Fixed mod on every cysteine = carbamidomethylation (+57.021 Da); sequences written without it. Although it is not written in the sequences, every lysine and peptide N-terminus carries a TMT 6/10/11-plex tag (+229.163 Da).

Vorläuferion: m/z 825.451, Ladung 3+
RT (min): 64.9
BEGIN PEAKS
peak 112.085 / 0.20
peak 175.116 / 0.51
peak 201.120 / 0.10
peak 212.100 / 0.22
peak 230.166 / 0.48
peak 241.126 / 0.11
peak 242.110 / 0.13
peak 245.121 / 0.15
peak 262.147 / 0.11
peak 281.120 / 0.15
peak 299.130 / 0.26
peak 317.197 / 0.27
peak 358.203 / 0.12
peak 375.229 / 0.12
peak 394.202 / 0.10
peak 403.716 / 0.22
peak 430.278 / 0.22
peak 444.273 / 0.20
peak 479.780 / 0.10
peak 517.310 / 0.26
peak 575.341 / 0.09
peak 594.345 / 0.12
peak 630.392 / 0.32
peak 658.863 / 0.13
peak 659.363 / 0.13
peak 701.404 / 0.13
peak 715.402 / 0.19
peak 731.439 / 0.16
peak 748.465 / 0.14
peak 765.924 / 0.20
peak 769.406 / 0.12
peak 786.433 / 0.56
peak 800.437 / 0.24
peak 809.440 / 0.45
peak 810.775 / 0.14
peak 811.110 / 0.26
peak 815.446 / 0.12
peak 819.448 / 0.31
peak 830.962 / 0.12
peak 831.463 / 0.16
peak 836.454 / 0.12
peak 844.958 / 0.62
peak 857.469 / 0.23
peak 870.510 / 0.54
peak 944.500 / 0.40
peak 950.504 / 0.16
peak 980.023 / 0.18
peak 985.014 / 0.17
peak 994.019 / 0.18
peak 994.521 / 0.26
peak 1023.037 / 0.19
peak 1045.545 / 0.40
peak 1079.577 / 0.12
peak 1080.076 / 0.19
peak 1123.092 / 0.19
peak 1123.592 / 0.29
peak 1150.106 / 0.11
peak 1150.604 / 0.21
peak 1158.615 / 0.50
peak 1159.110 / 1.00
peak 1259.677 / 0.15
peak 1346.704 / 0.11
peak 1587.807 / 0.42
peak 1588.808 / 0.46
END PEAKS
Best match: SISLTRPGSSTLTSAPNSILSR, probability 0.99
Formula: C102[13C]4H185N30[15N]O36 | Bond coverage: 18 of 21 | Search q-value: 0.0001 | Observed mass: 2473.331 Da | Residues the ladder does not order: P7-S9, P16-N17
Ion assignments:
immonium R-17	112.085
y1	175.116
IS internal	201.120
PN internal	212.100
cleaved tag	230.166
PGS internal	242.110
y2-17	245.121
y2	262.147
PNS-18 internal	281.120
PNS internal	299.130
b1	317.197
y3-17	358.203
y3	375.229
b2	430.278
b6^2+	444.273
b3	517.310
y5	575.341
b4	630.392
b11^2+	658.863
b11^2+ 13C	659.363
b12^2+	715.402
b5	731.439
b13^2+	765.924
y7-17	769.406
y7	786.433
b14-18^2+	800.437
b14^2+	809.440
precursor-18^3+	819.448
b15^2+	844.958
y8	857.469
b6-17	870.510
y9	944.500
b17^2+	950.504
b18-18^2+	985.014
b18^2+	994.019
b18^2+ 13C	994.521
y20^2+	1023.037
y10	1045.545
y21^2+	1079.577
y21^2+ 13C	1080.076
y12	1259.677
y13	1346.704
y16	1587.807
y16 13C	1588.808

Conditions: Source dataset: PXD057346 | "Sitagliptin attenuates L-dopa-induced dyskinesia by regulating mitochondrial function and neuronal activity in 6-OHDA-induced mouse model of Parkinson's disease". Taxonomy: Mus musculus. Conditions of this sample: run type: fraction series; material: striatum; mixed conditions: vehicle + L-dopa and sitagliptin + L-dopa; fraction: fraction 01. Peptides were generated by digestion with trypsin. Acquisition details: instrument Orbitrap Exploris 240, fragmentation HCD.